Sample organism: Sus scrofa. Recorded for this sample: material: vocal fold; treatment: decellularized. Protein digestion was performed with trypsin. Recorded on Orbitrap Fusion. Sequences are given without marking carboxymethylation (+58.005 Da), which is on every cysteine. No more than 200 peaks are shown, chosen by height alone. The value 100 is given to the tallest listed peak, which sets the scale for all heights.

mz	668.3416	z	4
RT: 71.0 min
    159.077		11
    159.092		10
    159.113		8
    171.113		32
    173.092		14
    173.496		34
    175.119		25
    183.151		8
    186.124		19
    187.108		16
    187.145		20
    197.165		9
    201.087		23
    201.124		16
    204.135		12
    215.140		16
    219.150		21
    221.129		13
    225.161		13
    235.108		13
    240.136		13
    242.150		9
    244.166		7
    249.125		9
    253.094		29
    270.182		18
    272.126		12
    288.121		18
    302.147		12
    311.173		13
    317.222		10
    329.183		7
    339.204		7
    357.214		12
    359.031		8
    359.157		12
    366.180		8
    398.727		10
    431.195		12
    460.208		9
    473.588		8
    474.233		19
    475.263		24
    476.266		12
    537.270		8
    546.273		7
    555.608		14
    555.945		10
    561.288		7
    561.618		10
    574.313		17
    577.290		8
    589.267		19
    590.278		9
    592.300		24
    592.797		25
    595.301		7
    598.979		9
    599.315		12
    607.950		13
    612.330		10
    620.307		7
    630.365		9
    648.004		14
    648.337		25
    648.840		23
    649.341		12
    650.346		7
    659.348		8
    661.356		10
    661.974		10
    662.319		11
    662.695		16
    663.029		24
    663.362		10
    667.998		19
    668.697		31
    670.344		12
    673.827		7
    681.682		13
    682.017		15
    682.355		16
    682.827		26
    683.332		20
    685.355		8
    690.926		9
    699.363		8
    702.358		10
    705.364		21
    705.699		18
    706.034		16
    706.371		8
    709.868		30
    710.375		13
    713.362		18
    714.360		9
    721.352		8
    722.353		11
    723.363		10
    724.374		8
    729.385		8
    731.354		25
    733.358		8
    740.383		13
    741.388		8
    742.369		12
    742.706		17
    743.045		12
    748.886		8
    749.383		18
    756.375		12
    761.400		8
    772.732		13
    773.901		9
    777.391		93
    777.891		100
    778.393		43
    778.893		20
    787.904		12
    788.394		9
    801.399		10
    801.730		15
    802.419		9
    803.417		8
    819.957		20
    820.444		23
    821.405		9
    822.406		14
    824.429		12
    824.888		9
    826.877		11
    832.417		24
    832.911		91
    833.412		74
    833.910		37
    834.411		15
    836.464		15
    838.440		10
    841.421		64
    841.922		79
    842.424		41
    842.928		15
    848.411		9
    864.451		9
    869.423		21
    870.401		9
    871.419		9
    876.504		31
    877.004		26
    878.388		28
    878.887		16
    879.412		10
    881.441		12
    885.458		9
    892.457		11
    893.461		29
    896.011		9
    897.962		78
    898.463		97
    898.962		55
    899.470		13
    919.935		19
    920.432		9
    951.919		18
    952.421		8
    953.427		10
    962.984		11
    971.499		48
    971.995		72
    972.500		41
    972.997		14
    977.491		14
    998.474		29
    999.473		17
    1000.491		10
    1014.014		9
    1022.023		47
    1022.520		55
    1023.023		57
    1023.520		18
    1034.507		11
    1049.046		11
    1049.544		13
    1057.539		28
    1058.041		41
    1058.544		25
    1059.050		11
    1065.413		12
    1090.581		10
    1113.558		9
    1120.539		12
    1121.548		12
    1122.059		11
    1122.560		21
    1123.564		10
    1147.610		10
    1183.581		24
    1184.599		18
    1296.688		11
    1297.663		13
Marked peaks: 777.891: y16++ 13C, 898.463: y18++ 13C, 777.391: y16++, 832.911: y17-NH3++, 841.922: y17++ 13C, 897.962: y18++, 833.412: y17-NH3++ 13C, 971.995: y19++ 13C, 841.421: y17++, 1023.023: y20++ 13C2, 1022.520: y20++ 13C, 898.962: y18++ 13C2, 971.499: y19++, 1022.023: y20++, 778.393: y16++ 13C2, 1058.041: y21++ 13C, 842.424: y17++ 13C2, 972.500: y19++ 13C2, 833.910: y17-NH3++ 13C2, 171.113: b2, 998.474: y10, 1057.539: y21++, 175.119: y1, 648.337: y19+++ 13C, 1058.544: y21++ 13C2, 592.797: y12++ 13C, 475.263: y5, 1183.581: y12, 592.300: y12++, 832.417: y17-H2O++, 705.364: y21+++, 869.423: y9, 778.893: y16++ 13C3, 270.182: b3, 713.362: y14++, 705.699: y21+++ 13C, 288.121: int. SAE, 1023.520: y20++ 13C3, 999.473: y10 13C, 682.355: y20+++ 13C2, 706.034: y21+++ 13C2, 682.017: y20+++ 13C, 842.928: y17++ 13C3, 834.411: y17-NH3++ 13C3, 648.004: y19+++, 972.997: y19++ 13C3, 899.470: y18++ 13C3, 681.682: y20+++, 740.383: y8, 1049.544: y21-NH3++ 13C, 476.266: y5 13C, 272.126: int. AEA, 357.214: b4, 359.157: int. SAEA, 599.315: y18+++ 13C, 892.457: b18-H2O++, 1059.050: y21++ 13C3, 1049.046: y21-NH3++, 1296.688: y13, 962.984: y19-NH3++, 612.330: y6, 561.618: y17+++ 13C, 1113.558: y22-NH3++, 598.979: y18+++, 748.886: y15++, 741.388: y8 13C, 729.385: b8, 706.371: y21+++ 13C3, 561.288: y17+++, 339.204: b4-H2O, 595.301: y6-NH3
Interpretation: GLVSAEATFIQGAELGKEEAGHGATAR [very strong]
Molecular formula: C114H184N34O40; Monoisotopic mass: 2669.3409 Da; Mass error: -1.4 ppm; Intensity explained: 54%